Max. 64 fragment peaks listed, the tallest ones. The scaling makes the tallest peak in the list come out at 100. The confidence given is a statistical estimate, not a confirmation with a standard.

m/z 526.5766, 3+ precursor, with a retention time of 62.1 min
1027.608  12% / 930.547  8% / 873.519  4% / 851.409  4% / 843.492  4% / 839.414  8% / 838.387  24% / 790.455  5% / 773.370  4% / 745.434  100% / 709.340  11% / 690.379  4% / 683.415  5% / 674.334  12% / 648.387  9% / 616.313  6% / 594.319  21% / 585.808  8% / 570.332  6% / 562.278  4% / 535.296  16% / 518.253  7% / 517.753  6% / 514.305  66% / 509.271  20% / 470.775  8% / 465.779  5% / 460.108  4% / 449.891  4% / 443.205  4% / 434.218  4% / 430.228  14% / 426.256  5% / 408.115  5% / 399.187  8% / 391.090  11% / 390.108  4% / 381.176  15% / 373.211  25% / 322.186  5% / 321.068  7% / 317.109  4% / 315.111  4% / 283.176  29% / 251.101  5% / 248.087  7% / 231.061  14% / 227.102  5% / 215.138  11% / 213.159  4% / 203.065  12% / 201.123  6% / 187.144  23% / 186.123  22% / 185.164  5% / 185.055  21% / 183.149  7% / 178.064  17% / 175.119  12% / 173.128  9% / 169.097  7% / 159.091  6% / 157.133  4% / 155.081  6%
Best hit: DDC(+57.02)C(+57.02)PGKPLNVFR - firm, 99%
Modified residues: carbamidomethylation on C3 and carbamidomethylation on C4 | Chemical formula: C66H104N20O21S2 | Theoretical neutral mass: 1576.7126 Da | Error: -3.0 ppm | Share of listed intensity explained: 53% | Backbone bonds with an ion: 10 of 12 | Stretches of unproven order: N10-V11
Ion assignments:
1027.608  12% "y9" / 930.547  8% "y8" / 873.519  4% "y7" / 851.409  4% "?" / 843.492  4% "?" / 839.414  8% "?" / 838.387  24% "?" / 790.455  5% "?" / 773.370  4% "?" / 745.434  100% "y6" / 709.340  11% "?" / 690.379  4% "?" / 683.415  5% "?" / 674.334  12% "y11++" / 648.387  9% "y5" / 616.313  6% "?" / 594.319  21% "y10++" / 585.808  8% "y10-NH3++" / 570.332  6% "?" / 562.278  4% "?" / 535.296  16% "y4" / 518.253  7% "?" / 517.753  6% "?" / 514.305  66% "y9++" / 509.271  20% "?" / 470.775  8% "?" / 465.779  5% "y8++" / 460.108  4% "?" / 449.891  4% "y11+++" / 443.205  4% "internal C(+57.02)PGK" / 434.218  4% "?" / 430.228  14% "?" / 426.256  5% "?" / 408.115  5% "?" / 399.187  8% "?" / 391.090  11% "b3" / 390.108  4% "?" / 381.176  15% "?" / 373.211  25% "?" / 322.186  5% "y2" / 321.068  7% "internal C(+57.02)C(+57.02)" / 317.109  4% "?" / 315.111  4% "internal C(+57.02)PG" / 283.176  29% "internal PGK" / 251.101  5% "?" / 248.087  7% "?" / 231.061  14% "b2" / 227.102  5% "?" / 215.138  11% "?" / 213.159  4% "?" / 203.065  12% "a2" / 201.123  6% "?" / 187.144  23% "?" / 186.123  22% "internal GK" / 185.164  5% "?" / 185.055  21% "?" / 183.149  7% "?" / 178.064  17% "?" / 175.119  12% "y1" / 173.128  9% "?" / 169.097  7% "?" / 159.091  6% "?" / 157.133  4% "?" / 155.081  6% "internal PG"

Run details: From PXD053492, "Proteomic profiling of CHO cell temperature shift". The sample material stems from Cricetulus griseus. Digestion protease: trypsin. For these measurements the instrument was Orbitrap Eclipse and fragmentation was done by HCD.